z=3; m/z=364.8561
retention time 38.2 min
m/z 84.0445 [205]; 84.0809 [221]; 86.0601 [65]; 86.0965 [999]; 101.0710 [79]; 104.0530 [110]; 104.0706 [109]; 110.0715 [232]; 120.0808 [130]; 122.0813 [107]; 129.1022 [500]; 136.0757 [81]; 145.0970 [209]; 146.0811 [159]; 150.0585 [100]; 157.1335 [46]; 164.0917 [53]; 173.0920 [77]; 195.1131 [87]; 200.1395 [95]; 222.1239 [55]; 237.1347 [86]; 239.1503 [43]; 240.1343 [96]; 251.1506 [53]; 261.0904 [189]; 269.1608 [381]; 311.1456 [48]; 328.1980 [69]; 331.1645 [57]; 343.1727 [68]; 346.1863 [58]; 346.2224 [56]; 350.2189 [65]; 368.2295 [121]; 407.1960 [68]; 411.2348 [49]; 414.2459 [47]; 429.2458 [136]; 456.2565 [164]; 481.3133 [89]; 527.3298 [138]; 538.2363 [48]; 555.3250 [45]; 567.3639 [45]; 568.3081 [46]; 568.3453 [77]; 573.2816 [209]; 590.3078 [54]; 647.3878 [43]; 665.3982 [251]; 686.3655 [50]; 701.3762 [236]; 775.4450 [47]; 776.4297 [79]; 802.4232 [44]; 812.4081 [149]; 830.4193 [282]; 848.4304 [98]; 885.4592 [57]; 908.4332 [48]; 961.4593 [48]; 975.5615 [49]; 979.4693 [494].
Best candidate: LARDVMKEM
Confidence: almost certain, 99%
PTMs: none; Theoretical neutral mass: 1091.5467 Da; Precursor error: -0.2 ppm; Matched intensity: 41%; Bonds covered: 6 of 8; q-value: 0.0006; Source protein: Hypoxanthine-guanine phosphoribosyltransferase (HPRT1, P00492); Protein positions: 49-57
Interpreted peaks:
| m/z | ion |
|---|---|
| 84.0445 | Imm-E-18 |
| 84.0809 | Imm-K-17 |
| 86.0965 | Imm-L/I |
| 104.0530 | Imm-M |
| 150.0585 | y1 |
| 157.1335 | a2 |
| 261.0904 | y2-18 |
| 269.1608 | b5-18^2 |
| 343.1727 | internal ARD |
| 407.1960 | y3 |
| 456.2565 | b4 |
| 527.3298 | a5 |
| 538.2363 | y4 |
| 555.3250 | b5 |
| 686.3655 | b6 |
| 908.4332 | y7 |
| 961.4593 | y8-18 |
| 979.4693 | y8 |

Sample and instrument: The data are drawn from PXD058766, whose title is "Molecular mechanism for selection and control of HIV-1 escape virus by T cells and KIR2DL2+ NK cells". Species listed for the study: Homo sapiens and Human immunodeficiency virus 1. Conditions of this sample: strain: CD4.221-C*12:02; material: B lymphoblastoid cells; treatment: HIV-1 NL4-3 PolV472A infection; genotype: virus Pol V472A mutant; time: 3 days post infection; extract: HLA class I peptides (W6/32 immunoprecipitation); fraction: odd fraction pool. No digest: the peptides were measured without adding a protease. The experiment used Q Exactive HF as its mass spectrometer.